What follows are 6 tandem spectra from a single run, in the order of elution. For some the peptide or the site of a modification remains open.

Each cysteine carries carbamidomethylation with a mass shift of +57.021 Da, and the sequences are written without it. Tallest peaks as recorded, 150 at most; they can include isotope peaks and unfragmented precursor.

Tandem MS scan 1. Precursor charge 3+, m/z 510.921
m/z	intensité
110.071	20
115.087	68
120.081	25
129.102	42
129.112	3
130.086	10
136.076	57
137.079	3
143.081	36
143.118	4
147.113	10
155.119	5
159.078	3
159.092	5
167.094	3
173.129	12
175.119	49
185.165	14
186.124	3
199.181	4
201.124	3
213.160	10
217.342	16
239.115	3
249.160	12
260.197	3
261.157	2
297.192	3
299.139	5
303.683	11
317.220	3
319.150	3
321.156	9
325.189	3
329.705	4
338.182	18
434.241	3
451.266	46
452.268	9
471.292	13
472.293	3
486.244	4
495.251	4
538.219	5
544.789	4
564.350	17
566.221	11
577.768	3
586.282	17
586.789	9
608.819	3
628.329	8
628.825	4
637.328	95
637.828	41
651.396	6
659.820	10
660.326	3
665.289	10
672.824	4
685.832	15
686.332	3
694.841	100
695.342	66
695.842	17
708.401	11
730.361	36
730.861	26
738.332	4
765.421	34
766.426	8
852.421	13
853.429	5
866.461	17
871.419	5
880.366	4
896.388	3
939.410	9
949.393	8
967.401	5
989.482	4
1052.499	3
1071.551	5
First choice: none found

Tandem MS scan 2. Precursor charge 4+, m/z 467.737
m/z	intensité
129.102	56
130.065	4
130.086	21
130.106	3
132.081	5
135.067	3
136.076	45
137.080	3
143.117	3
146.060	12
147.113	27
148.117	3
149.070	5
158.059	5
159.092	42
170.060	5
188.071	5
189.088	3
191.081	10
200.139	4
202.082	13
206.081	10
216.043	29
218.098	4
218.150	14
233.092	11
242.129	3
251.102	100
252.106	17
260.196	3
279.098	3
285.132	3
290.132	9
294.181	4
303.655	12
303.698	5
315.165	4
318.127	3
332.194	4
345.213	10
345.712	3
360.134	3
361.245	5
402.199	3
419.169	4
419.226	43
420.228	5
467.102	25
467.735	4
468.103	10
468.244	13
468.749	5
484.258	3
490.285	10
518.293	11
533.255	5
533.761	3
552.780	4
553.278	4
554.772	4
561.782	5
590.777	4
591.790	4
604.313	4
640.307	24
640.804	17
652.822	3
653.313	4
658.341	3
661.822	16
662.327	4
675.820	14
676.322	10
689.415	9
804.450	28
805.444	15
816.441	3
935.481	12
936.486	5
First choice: VDKIVLNMGVGDAVSNAK, carrying a potassium ion in place of a proton (+37.956 Da) at an undetermined site
Match confidence: about even, 40%
Not ruled out: -
Ion assignments: y1-H2O (129.102); y1-NH3 (130.086); y1-H2O isotope (130.106); y1 (147.113); y1 isotope (148.117); b3 2+ (191.081); y2-H2O (200.139); y2 (218.150); y3-NH3 (315.165); y3 (332.194); y4-NH3 (402.199); y4 (419.226); y4 isotope (420.228); y5 (518.293); b12 2+ (640.307); b12 2+ isotope (640.804); b13 2+ (675.820); b13 2+ isotope (676.322)

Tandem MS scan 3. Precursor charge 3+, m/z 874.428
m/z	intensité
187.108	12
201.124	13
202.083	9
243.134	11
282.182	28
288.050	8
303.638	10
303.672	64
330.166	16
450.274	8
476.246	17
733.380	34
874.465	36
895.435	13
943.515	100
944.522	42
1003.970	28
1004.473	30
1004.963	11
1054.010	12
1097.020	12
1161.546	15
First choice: VSLESVGM(ox)WE(me)NCQKPIGSLSGGQK
Match confidence: less likely, 30%
Not ruled out: VSLESVGM(ox)WENCQK(me)PIGSLSGGQK - less likely, 5%
The doubt is over which residue is modified.
Ion assignments, taking the likeliest candidate: b2 (187.108); SL internal (201.124); SGG internal (202.083); LE internal (243.134); b3-H2O (282.182); SLE internal (330.166); y5 (476.246); y8 (733.380); y10 (943.515); y10 isotope (944.522); y18 2+ (1003.970); y18 2+ isotope (1004.473); y20 2+ (1097.020); y21 2+ (1161.546)

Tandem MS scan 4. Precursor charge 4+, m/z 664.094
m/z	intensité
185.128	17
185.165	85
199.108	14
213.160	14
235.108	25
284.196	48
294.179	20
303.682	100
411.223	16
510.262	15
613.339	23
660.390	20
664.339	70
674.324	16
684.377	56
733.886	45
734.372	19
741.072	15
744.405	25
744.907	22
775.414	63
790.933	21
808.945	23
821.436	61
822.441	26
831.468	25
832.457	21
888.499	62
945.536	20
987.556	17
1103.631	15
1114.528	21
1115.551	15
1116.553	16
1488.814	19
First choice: N(deam)GFGGIGGDYVKPTALANVHAFYKR
Match confidence: about even, 50%
Not ruled out: -
Ion assignments: y6 2+ (411.223); y4 (613.339); y5 (684.377); y13 2+ (744.405); y13 2+ isotope (744.907); y6 (821.436); y6 isotope (822.441)

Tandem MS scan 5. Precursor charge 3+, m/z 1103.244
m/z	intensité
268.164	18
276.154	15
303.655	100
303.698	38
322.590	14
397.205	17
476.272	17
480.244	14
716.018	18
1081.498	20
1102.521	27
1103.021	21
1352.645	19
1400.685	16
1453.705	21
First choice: KLPAVETLGSTEIIASDKTGTLTMNQMTVEK at M+1
Match confidence: about even, 60%
Not ruled out: -
Ion assignments: PAV internal (268.164); y2 (276.154); PAVE internal (397.205); y4 (476.272); y9 (1081.498); y12 (1352.645); y13 (1453.705)

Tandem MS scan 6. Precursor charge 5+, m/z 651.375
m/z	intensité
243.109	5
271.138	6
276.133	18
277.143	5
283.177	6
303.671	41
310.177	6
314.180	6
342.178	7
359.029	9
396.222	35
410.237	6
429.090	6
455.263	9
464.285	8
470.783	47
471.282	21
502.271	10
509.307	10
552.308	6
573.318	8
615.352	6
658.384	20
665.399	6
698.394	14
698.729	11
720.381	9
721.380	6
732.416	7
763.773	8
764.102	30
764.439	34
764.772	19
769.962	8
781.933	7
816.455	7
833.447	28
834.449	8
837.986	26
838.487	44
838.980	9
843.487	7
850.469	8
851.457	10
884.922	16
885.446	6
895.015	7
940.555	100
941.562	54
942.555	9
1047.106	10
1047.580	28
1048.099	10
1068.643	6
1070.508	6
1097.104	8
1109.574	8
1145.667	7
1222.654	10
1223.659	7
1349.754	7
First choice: VGNALPLANIPVGTFIHN(deam)IELKPGKGAELIR
Match confidence: more likely than not, 70%
Not ruled out: VGNALPLAN(deam)IPVGTFIHNIELKPGKGAELIR - less likely, 10%
The doubt is over which residue is modified.
Ion assignments, taking the likeliest candidate: GNA internal (243.109); b3 (271.138); KPG internal (283.177); a4 (314.180); b4 (342.178); NALP internal (396.222); b5 (455.263); y9 2+ (470.783); y9 2+ isotope (471.282); PLANI internal (509.307); b6 (552.308); PVGTFI internal (615.352); y6 (658.384); b7 (665.399); y21 3+ (764.102); y21 3+ isotope (764.439); y21 3+ 2nd isotope (764.772); y14 2+ (769.962); b9-NH3 (833.447); b9-NH3 isotope (834.449); y15 2+ (838.487); y8 (843.487); b9 (850.469); y16 2+ (895.015); y9 (940.555); y9 isotope (941.562); y19 2+ (1047.580); y10 (1068.643); y20 2+ (1097.104); y21 2+ (1145.667)

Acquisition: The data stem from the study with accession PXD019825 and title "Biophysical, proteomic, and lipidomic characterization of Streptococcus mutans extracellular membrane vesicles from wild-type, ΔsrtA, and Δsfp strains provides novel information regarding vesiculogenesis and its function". organism=Streptococcus mutans serotype C. Streptococcus mutans wild type and deletion mutants of sortase A and the 4'-phosphopantetheinyl transferase Sfp were compared. These runs are the proteomes of cytoplasmic membrane preparations from each strain. The design tests how the gene deletions change the membrane proteome. Experimental condition: material: cytoplasmic membrane; medium: Terleckyj defined medium; genotype: wild type. enzyme=trypsin. Source instrument: Q Exactive HF.